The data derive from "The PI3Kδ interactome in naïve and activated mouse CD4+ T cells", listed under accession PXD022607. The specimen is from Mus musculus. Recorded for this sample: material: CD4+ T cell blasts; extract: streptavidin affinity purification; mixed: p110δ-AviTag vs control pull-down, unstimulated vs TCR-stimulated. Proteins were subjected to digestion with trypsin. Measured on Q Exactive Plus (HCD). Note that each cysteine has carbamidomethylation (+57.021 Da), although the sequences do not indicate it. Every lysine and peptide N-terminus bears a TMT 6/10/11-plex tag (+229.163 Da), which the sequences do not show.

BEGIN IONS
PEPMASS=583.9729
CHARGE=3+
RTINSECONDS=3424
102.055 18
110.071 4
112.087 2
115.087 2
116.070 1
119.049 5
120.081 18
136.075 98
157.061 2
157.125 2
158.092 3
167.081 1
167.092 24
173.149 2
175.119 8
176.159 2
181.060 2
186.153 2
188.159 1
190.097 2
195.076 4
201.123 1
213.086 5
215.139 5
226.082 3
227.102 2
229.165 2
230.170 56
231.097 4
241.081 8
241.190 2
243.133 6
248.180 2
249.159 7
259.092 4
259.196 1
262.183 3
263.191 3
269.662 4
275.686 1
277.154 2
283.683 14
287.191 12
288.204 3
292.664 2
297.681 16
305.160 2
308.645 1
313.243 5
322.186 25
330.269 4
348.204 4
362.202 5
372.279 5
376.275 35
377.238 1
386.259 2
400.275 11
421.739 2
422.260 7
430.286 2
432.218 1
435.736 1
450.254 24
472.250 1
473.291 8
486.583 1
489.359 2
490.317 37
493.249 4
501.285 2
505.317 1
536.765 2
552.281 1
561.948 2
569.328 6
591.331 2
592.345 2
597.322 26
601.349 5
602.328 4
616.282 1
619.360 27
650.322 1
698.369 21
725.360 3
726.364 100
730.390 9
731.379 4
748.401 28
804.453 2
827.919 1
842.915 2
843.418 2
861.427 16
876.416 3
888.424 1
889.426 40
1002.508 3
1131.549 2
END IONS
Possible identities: {"GYFEYIEENK": 0.99}
Mods: only the fixed ones | Formula: C76[13C]8H122N14[15N]2O24 | Matched intensity: 73% | Order not shown by the fragments: none
Peak annotations:
102.06,immonium E
120.08,immonium F
136.08,immonium Y
215.14,internal IE-CO
230.17,intact tag
231.10,internal EE-CO
241.08,internal EE-H2O
243.13,internal IE
249.16,internal YI-CO
259.09,internal EE
259.20,a1
277.15,internal YI
287.19,b1
376.28,y1
422.26,a2
450.25,b2
473.29,y2-NH3
490.32,y2
569.33,a3
597.32,b3
601.35,y3-H2O
602.33,y3-NH3
619.36,y3
698.37,a4
726.36,b4
730.39,y4-H2O
731.38,y4-NH3
748.40,y4
861.43,a5
889.43,b5
1002.51,b6
1131.55,b7